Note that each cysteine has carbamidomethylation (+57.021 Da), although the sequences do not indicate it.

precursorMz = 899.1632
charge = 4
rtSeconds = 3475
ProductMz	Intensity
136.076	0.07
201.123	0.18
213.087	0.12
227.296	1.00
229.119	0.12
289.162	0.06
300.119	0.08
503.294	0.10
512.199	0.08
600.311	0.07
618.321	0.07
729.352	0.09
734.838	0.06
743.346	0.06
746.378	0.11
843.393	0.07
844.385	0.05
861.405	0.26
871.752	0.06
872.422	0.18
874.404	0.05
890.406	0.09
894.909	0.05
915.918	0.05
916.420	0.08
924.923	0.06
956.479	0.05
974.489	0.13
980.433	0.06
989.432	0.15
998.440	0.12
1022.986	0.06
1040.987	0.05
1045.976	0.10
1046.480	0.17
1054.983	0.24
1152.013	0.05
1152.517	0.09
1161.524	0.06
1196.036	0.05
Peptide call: DIASTPHELYRN[-17.0265]DYATM[+15.9949]LPDSTEIDQDTINR (prob. 0.30) / other (prob. 0.70)
Measured neutral mass: 3592.624 Da
Peak labels:
- 861.405: y7
- 201.123: a2
- 1046.480: b18++ M+1
- 989.432: b17++
- 974.489: y8
- 229.119: b2
- 213.087: internal PD
- 746.378: y6
- 1045.976: b18++
- 503.294: y4
- 1152.517: b20++ M+1
- 729.352: y6-NH3
- 300.119: internal PDS
- 916.420: b16++ M+1
- 618.321: y5
- 600.311: y5-H2O
- 843.393: y7-H2O
- 136.076: Imm-Y
- 743.346: y13-H2O++
- 289.162: y2
- 980.433: b17-H2O++
- 956.479: y8-H2O
- 894.909: precursor-NH3++++
- 1040.987: y18-H2O++
- 915.918: b16++
- 844.385: y7-NH3
- 1152.013: b20++

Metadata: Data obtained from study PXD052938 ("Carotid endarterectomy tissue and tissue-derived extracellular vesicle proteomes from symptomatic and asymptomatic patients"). Organism(s): Homo sapiens. Proteins were cut into peptides with trypsin. Precursors were fragmented using HCD; instrument: Orbitrap Exploris 480.